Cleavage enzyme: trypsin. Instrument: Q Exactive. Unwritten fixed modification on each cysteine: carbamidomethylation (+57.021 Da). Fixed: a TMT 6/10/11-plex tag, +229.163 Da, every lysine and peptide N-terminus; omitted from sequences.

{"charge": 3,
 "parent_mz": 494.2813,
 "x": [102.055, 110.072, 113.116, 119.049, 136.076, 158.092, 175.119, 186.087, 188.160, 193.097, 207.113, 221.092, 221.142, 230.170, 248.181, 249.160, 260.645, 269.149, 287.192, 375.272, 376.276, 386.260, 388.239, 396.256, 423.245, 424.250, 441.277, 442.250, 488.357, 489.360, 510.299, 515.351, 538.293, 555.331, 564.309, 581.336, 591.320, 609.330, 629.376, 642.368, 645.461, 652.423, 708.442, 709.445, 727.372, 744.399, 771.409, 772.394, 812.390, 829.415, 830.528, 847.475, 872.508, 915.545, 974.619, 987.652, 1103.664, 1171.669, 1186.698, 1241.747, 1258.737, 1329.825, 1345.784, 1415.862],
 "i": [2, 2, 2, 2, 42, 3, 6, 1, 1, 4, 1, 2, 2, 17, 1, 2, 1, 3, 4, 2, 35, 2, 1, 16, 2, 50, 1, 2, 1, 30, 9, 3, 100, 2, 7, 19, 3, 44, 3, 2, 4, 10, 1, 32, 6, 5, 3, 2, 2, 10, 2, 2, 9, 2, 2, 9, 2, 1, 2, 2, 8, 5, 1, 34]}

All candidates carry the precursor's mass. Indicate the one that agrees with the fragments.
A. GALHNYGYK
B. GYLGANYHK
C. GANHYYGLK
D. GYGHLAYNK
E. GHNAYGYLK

It is E, GHNAYGYLK. Per candidate, the matched b and y ions number 2 for A, 2 for B, 7 for C, 2 for D and 11 for E.

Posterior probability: 0.99
Identified fragments: 110.072 imm. H | 136.076 imm. Y | 158.092 int. NA-CO | 186.087 int. NA | 193.097 int. YG-CO | 221.092 int. YG | 230.170 cleaved tag | 260.645 b3-H2O²⁺ | 287.192 b1 | 376.276 y1 | 396.256 a2 | 424.250 b2 | 489.360 y2 | 510.299 a3 | 538.293 b3 | 581.336 a4 | 591.320 b4-H2O | 609.330 b4 | 652.423 y3 | 709.445 y4 | 744.399 a5 | 772.394 b5 | 812.390 b6-NH3 | 829.415 b6 | 872.508 y5